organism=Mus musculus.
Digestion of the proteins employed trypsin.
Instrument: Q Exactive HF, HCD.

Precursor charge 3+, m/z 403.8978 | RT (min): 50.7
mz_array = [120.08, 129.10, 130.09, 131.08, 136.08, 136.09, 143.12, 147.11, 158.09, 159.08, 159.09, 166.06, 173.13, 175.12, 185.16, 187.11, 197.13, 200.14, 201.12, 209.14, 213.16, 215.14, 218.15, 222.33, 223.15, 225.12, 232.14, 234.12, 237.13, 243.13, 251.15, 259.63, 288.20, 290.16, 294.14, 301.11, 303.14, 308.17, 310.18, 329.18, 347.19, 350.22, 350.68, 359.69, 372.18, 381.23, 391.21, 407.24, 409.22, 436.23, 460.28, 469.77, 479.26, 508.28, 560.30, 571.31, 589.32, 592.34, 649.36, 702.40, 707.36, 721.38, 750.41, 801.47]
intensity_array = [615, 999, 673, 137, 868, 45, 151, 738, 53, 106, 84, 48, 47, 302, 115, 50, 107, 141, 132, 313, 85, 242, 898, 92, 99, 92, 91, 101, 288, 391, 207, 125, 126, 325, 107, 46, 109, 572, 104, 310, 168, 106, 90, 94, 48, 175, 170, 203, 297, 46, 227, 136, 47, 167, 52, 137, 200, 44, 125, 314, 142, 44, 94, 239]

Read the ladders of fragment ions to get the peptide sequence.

Precursor neutral mass is 1208.672 Da (m/z 403.8978, charge state 3+).

y series, reading in from the C-terminus, initial value water plus a proton (19.018):
y1 147.11: +128.09 = K
y2 218.15: +71.04 = A
y3 347.19: +129.04 = E
y4 460.28: +113.09 = L/I
y5 589.32: +129.04 = E
y6 702.40: +113.08 = L/I
y7 801.47: +99.07 = V
From the last y ion to the whole peptide (MH+): 408.21 = residues left unassigned

b ladder, read from the N-terminal end, beginning with a proton (1.007):
b2 159.08: +158.07 = a gap (could be A + S, or G + T, in either order)
b4 409.22: +250.14 = a gap (could be H + L/I, in either order)
b5 508.28: +99.06 = V
b7 750.41: +242.13 = a gap (could be E + L/I, or K + N, in either order)

Together the steps give (158.07 Da)(250.14 Da)VLELEAK, with each open stretch written as its mass. Each L may be isoleucine.

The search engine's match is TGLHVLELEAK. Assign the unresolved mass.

Gap 158.07 -> TG (158.069)
Gap 250.14 -> LH (250.143)
Whole peptide: calculated 1208.676 Da, measured 1208.672.

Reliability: high
Peak identities:
129.10  y(1)-18
130.09  y(1)-17
131.08  a(2)
147.11  y(1)
159.08  b(2)
200.14  y(2)-18
201.12  y(2)-17
218.15  y(2)
308.17  internal GLH
329.18  y(3)-18
347.19  y(3)
350.22  internal LHV
372.18  internal ELE
381.23  a(4)
391.21  b(4)-18
407.24  internal GLHV
409.22  b(4)
460.28  y(4)
469.77  y(8)^2+
479.26  internal HVLE
508.28  b(5)
571.31  y(5)-18
589.32  y(5)
702.40  y(6)
750.41  b(7)
801.47  y(7)